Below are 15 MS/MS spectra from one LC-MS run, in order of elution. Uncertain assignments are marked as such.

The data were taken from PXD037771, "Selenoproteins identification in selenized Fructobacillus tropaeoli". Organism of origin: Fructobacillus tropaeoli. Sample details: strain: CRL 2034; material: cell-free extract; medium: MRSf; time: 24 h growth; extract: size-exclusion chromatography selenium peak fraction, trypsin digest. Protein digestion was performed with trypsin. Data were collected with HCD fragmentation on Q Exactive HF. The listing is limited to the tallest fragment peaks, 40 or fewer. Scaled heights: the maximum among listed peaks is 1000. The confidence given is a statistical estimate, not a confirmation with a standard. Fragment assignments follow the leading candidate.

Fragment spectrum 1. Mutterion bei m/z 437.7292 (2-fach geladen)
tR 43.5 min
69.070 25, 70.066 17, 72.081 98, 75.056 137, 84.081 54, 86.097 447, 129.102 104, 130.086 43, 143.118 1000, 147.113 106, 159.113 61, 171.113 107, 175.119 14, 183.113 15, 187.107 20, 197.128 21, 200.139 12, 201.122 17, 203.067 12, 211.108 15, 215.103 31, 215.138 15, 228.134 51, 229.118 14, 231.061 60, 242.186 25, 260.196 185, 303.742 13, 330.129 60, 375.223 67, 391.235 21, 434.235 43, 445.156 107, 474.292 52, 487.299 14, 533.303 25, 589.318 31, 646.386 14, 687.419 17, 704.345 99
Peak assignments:
143.118  a2
86.097  immonium L/I
260.196  y2
171.113  b2
445.156  internal DDVD
147.113  y1
129.102  y1-H2O
704.345  y6
72.081  immonium V
375.223  y3
330.129  internal DDV
231.061  internal DD
84.081  immonium K-NH3
474.292  y4
130.086  y1-NH3
589.318  y5
215.103  internal DV
242.186  y2-H2O
187.107  internal DV-CO
201.122  internal ID-CO
229.118  internal ID
203.067  internal DD-CO
Rank 1: GIDDVDLK [99%]
Calculated monoisotopic mass: 873.4444 Da
Source protein: Peptide methionine sulfoxide reductase MsrB (msrB, A0A3F3H141)
Residues: 71-78

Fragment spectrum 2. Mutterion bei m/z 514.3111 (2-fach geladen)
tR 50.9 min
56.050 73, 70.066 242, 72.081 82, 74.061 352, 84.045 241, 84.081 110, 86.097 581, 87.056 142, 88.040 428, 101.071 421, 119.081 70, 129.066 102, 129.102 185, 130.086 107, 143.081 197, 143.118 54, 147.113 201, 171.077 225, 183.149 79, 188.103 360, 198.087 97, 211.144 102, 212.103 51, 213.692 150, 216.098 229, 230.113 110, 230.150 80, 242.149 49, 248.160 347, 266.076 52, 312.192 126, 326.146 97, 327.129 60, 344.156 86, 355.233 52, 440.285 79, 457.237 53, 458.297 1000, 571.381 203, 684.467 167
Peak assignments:
458.297  y4
86.097  immonium L/I
101.071  immonium Q
188.103  a2
74.061  immonium T
248.160  y2
70.066  immonium P
84.045  immonium Q-NH3
216.098  b2
571.381  y5
147.113  y1
129.102  y1-H2O
684.467  y6
87.056  a1
312.192  internal PLT
84.081  immonium K-NH3
230.113  internal TQ
130.086  y1-NH3
211.144  internal LP
326.146  b3-H2O
198.087  b2-H2O
344.156  b3
230.150  y2-H2O
440.285  y4-H2O
183.149  internal LP-CO
327.129  b3-NH3
457.237  b4
355.233  internal QLL
212.103  internal TQ-H2O
242.149  internal QL
Rank 1: NTQLLPLTK [99%]
Calculated monoisotopic mass: 1026.6073 Da
Source protein: ATP synthase gamma chain (atpG, A0ABM9MW43)
Residues: 190-198

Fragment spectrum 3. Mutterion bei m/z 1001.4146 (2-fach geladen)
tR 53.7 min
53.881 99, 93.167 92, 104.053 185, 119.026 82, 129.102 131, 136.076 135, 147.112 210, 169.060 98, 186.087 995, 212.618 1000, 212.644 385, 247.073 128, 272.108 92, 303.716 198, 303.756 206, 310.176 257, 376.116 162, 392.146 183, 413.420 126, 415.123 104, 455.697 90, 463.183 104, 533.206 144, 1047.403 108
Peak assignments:
186.087  b2
310.176  y2
147.112  y1
104.053  immonium M
392.146  internal DEF
376.116  internal MDE
136.076  immonium Y
129.102  y1-H2O
463.183  internal DEFA
415.123  b4-NH3
169.060  b2-NH3
Rank 1: ANMDEFAMGGSTETSYYK [60%]

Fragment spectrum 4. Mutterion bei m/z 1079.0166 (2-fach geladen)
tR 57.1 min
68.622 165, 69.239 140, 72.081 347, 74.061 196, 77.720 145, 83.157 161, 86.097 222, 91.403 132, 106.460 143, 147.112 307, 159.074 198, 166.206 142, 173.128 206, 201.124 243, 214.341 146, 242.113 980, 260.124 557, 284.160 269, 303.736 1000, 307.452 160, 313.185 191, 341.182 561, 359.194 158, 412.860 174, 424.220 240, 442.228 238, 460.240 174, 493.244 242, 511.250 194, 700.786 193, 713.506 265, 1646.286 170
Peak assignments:
242.113  b3-H2O
341.182  b4-H2O
260.124  b3
72.081  immonium V
147.112  y1
201.124  internal TV
442.228  b5-H2O
86.097  immonium L/I
173.128  internal TV-CO
159.074  b2
74.061  immonium T
460.240  b5
359.194  b4
Rank 1: SATVTSLTNWTSEDTTDSIK [90%]
Calculated monoisotopic mass: 2156.0121 Da
Source protein: ATPase component (LolD) (R53137_KAKDMLNK_01169, A0ABN9YV89)
Residues: 214-233

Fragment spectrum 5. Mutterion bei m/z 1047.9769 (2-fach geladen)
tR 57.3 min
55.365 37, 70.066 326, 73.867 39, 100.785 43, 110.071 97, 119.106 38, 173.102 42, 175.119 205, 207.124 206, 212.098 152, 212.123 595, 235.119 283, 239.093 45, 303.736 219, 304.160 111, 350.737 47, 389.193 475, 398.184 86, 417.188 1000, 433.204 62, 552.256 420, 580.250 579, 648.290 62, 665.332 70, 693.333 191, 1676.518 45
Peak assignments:
417.188  b4
580.250  b5
389.193  a4
552.256  a5
70.066  immonium P
235.119  internal PH
207.124  internal PH-CO
175.119  y1
693.333  b6
304.160  y2
110.071  immonium H
398.184  internal PHY
648.290  y5
433.204  y3
Rank 1: (pyro)-QAPHYIYEYEGLTNEER [90%]
Calculated monoisotopic mass: 2093.9330 Da
Source protein: Glutamate--tRNA ligase (gltX, A0ABM9N0E0)
Residues: 129-145

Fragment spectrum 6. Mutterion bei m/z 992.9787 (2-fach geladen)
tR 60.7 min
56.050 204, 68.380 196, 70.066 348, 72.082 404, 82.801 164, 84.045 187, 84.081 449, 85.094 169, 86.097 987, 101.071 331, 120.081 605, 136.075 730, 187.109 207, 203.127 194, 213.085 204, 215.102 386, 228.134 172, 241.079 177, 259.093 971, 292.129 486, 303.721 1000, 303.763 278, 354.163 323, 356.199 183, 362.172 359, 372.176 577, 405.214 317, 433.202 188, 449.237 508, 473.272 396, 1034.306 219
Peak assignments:
86.097  immonium L/I
259.093  b2
136.075  immonium Y
120.081  immonium F
372.176  b3
449.237  y4
292.129  internal YQ
84.081  immonium K-NH3
101.071  immonium Q
354.163  b3-H2O
405.214  internal IYQ
84.045  immonium E-H2O
241.079  b2-H2O
228.134  internal NI
Rank 1: EEIYQIAGEEFNINSTK [60%]

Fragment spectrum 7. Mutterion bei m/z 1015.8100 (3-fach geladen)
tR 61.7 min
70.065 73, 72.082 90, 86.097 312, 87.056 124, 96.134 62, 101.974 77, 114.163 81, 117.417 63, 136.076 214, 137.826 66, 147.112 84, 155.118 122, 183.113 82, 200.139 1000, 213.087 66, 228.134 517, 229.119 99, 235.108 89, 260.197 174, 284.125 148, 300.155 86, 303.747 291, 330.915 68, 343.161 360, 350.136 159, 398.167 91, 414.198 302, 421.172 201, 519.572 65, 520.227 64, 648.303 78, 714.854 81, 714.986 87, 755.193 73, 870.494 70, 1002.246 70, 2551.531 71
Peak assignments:
200.139  a2
228.134  b2
343.161  b3
86.097  immonium L/I
414.198  b4
136.076  immonium Y
421.172  internal DAYA
260.197  y2
350.136  internal DAY
284.125  internal PDA
87.056  a1
229.119  internal ID
398.167  internal NPDA
72.082  immonium V
235.108  internal AY
300.155  internal IDA
147.112  y1
648.303  b6
70.065  immonium P
213.087  internal PD
Rank 1: NIDAYAVENPDAVAYDGLGHTYTYGDLK [60%]

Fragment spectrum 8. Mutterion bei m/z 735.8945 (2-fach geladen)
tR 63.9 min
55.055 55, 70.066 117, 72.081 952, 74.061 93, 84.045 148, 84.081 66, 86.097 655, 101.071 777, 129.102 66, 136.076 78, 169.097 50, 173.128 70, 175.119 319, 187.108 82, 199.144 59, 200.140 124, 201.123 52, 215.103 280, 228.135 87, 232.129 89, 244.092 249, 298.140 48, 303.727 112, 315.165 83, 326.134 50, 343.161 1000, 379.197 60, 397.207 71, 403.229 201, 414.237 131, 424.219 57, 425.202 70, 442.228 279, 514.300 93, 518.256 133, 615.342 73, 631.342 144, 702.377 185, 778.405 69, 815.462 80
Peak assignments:
343.161  b3
72.081  immonium V
101.071  immonium Q
86.097  immonium L/I
175.119  y1
215.103  b2
442.228  b4
244.092  internal DQ
403.229  y3
702.377  y6
84.045  immonium Q-NH3
631.342  y5
518.256  y4
414.237  a4
200.140  internal QV-CO
228.135  internal QV
315.165  a3
187.108  a2
815.462  y7
425.202  b4-NH3
199.144  internal VV
424.219  b4-H2O
326.134  b3-NH3
Rank 1: VDQVVDLAIDLDR [99%]
Calculated monoisotopic mass: 1469.7726 Da
Source protein: Alanine--tRNA ligase (alaS, A0ABM9MYZ5)
Residues: 561-573

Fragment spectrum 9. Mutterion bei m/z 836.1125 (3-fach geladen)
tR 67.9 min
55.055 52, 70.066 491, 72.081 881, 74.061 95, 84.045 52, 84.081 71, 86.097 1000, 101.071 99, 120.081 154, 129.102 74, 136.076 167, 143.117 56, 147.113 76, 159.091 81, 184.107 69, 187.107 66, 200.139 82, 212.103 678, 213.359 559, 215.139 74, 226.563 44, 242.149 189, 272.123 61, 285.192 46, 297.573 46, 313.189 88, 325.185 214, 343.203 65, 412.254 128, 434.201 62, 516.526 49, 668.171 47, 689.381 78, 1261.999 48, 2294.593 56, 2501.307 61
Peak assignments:
86.097  immonium L/I
72.081  immonium V
212.103  internal PN
70.066  immonium P
325.185  internal PNI
242.149  b3
136.076  immonium Y
412.254  b5
101.071  a2
74.061  y1++
313.189  b4
689.381  y7
147.113  y1
129.102  y1-H2O
84.081  immonium K-NH3
184.107  internal PN-CO
272.123  internal GDV
84.045  immonium E-H2O
285.192  a4
Rank 1: AGIAVNEYLQTAVPNIYATGDVVK [60%]

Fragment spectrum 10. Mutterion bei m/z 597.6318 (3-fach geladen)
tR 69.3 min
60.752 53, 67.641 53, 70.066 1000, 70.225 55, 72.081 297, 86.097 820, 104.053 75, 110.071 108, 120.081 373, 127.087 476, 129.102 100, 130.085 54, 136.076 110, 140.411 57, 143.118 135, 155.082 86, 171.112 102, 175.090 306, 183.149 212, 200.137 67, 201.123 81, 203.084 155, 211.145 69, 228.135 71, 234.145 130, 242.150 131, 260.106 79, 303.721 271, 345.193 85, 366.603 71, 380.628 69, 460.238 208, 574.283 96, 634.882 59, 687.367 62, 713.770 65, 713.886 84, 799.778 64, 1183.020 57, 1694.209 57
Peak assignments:
70.066  immonium P
86.097  immonium L/I
127.087  internal GP-CO
120.081  immonium F
175.090  a2
183.149  internal PI-CO
460.238  y4
203.084  b2
143.118  internal GI-CO
242.150  internal GIA
234.145  y2
171.112  internal GI
129.102  y1-H2O
574.283  y5
155.082  internal GP
260.106  b3
104.053  immonium M
228.135  internal IN
211.145  internal PI
200.137  internal IN-CO
687.367  y6
130.085  y1-NH3
Rank 1: AMGIAMFGPIDINPESK [90%]
Calculated monoisotopic mass: 1789.8743 Da
Source protein: Fructokinase (FTRO_0070900, A0A3F3H2T3)
Residues: 55-71

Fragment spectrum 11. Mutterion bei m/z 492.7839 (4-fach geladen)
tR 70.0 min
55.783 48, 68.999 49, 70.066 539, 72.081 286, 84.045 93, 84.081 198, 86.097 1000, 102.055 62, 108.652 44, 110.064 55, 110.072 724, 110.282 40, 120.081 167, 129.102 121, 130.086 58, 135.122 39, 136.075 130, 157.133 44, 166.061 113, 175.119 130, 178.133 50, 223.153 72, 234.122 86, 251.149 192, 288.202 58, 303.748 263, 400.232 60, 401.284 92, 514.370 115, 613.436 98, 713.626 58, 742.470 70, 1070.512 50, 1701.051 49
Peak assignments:
86.097  immonium L/I
110.072  immonium H
70.066  immonium P
72.081  immonium V
251.149  b2
175.119  y1
514.370  y4
613.436  y5
84.045  immonium E-H2O
401.284  y3
223.153  a2
742.470  y6
102.055  immonium E
288.202  y2
Rank 1: LHGIRPETGGHAEVLLLR [90%]
Calculated monoisotopic mass: 1967.1065 Da
Source protein: S-adenosylmethionine:tRNA ribosyltransferase-isomerase (queA, A0A3F3HDJ6)
Residues: 74-91

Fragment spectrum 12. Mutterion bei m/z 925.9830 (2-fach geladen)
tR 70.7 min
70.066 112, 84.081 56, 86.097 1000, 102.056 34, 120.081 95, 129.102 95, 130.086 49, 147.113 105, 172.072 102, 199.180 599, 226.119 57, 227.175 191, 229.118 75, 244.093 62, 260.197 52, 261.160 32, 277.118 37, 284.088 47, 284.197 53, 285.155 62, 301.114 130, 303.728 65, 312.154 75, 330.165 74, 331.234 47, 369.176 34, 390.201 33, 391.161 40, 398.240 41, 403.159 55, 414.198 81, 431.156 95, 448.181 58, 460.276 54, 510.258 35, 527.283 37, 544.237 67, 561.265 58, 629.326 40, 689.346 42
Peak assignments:
86.097  immonium L/I
199.180  a2
227.175  b2
301.114  internal GNE
147.113  y1
172.072  internal GN
129.102  y1-H2O
120.081  immonium F
414.198  internal IGNE
229.118  internal EV
244.093  internal NE
285.155  internal IGN
448.181  internal GNEF
84.081  immonium K-NH3
460.276  y4
284.197  b3
260.197  y2
130.086  y1-NH3
331.234  y3
689.346  y6
398.240  b4
391.161  internal NEF
277.118  internal EF
527.283  b5
510.258  b5-NH3
102.056  immonium E
390.201  internal EFI
261.160  internal FI
Rank 1: IIGNEFIEVFNDEAIK [99%]
Calculated monoisotopic mass: 1849.9462 Da
Source protein: GMP synthase [glutamine-hydrolyzing] (guaA, A0ABN9YSB5)
Residues: 301-316

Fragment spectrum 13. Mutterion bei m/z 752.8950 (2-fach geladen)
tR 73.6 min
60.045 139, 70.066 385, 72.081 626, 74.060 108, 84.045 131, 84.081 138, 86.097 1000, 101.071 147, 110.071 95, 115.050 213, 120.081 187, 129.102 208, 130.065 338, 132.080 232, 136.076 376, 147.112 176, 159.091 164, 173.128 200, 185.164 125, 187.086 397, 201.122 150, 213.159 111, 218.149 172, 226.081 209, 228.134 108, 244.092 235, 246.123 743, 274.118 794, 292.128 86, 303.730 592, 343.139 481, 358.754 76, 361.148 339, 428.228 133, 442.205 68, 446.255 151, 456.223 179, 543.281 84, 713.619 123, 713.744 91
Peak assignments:
86.097  immonium L/I
274.118  b2
246.123  a2
72.081  immonium V
343.139  b3-H2O
361.148  b3
129.102  y1-H2O
456.223  b4-H2O
147.112  y1
218.149  y2
159.091  immonium W
446.255  y4
201.122  y2-NH3
101.071  immonium Q
60.045  a1
84.081  immonium K-NH3
84.045  immonium Q-NH3
185.164  internal IV-CO
213.159  internal IV
228.134  internal VQ
Rank 1: SWSIVQNMLDIAK [90%]
Calculated monoisotopic mass: 1503.7755 Da
Source protein: Neutral endopeptidase O (FTRO_0070370, A0A3F3H2L5)
Residues: 267-279

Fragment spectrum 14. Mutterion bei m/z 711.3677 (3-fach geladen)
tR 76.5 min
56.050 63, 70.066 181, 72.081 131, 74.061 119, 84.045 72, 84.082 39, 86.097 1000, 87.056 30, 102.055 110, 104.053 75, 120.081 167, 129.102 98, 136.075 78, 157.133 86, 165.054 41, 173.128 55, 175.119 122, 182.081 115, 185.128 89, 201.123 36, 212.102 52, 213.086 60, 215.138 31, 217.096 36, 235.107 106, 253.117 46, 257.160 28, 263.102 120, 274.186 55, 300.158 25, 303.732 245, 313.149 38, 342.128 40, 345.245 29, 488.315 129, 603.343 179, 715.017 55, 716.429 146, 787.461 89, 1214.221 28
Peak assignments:
86.097  immonium L/I
70.066  immonium P
603.343  y5
120.081  immonium F
716.429  y6
72.081  immonium V
488.315  y4
175.119  y1
263.102  b2
74.061  immonium T
102.055  immonium E
235.107  a2
185.128  internal AL
787.461  y7
157.133  internal AL-CO
84.045  immonium E-H2O
213.086  internal DP
274.186  y2
212.102  internal PN
313.149  internal PNT
215.138  internal TL
87.056  immonium N
257.160  y2-NH3
Rank 1: FDPNTNLEETALALDTLVR [90%]
Calculated monoisotopic mass: 2131.0797 Da

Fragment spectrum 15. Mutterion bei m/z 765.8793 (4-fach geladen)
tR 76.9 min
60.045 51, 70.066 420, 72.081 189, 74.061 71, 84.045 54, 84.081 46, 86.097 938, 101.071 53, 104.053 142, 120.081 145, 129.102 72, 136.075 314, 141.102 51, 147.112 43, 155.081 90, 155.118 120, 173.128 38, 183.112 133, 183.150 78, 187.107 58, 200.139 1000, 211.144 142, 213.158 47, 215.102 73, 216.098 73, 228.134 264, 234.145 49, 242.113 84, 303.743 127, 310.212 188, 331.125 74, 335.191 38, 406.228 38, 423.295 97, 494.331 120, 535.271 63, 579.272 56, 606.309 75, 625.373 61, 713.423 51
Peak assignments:
200.139  a2
86.097  immonium L/I
70.066  immonium P
136.075  immonium Y
228.134  b2
72.081  immonium V
310.212  internal PIV
120.081  immonium F
104.053  immonium M
211.144  internal IP
494.331  internal PIVLA
423.295  internal IPIV
155.081  internal PG
242.113  internal PGS
183.150  internal IP-CO
606.309  y6
331.125  internal SQD
216.098  internal SQ
129.102  y1-H2O
74.061  y1++
535.271  y5
625.373  internal PIVLAM
579.272  y11++
84.045  immonium E-H2O
101.071  immonium Q
60.045  immonium S
234.145  y2
213.158  internal IV
84.081  immonium K-NH3
147.112  y1
335.191  y3
406.228  y4
Rank 1: NIPIVLAMYDTASQDSLAPGSFYAEATSK [90%]
Calculated monoisotopic mass: 3059.4798 Da